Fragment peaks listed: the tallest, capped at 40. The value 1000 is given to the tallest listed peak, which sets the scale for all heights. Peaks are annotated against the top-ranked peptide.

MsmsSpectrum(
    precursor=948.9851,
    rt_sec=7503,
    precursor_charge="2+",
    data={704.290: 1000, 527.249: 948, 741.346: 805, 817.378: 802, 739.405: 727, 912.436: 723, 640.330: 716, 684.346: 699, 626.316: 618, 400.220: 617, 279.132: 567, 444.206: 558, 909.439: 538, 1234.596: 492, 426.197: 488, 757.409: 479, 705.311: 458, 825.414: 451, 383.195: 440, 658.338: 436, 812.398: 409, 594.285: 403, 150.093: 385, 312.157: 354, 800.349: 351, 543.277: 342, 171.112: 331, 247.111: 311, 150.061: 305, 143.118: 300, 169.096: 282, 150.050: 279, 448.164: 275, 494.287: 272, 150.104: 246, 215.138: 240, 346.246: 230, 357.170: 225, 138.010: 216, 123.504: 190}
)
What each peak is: 400.220 -> y4; 825.414 -> y8; 912.436 -> y9; 215.138 -> b2; 658.338 -> b7; 757.409 -> b8; 383.195 -> y4-NH3; 527.249 -> b6-H2O; 640.330 -> b7-H2O; 739.405 -> b8-H2O; 312.157 -> internal PVD; 426.197 -> internal PVDN; 594.285 -> internal PVDNPA
Assignment: TISGDALVVESPVDNPAVN
Estimated probability: 90%
Modifications: none; Theoretical neutral mass: 1895.9476 Da; Precursor mass error: +4.2 ppm; Share of listed intensity explained: 38%; Bond coverage: 6 of 18

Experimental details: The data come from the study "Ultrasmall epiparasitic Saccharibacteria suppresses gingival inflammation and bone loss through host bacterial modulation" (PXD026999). Sample from Schaalia odontolytica. Experimental condition: material: cell wall; medium: brain heart infusion (BHI) broth; time: 24 h growth; extract: mutanolysin-released cell wall proteins. Proteins were digested with trypsin. MS used: Orbitrap Fusion.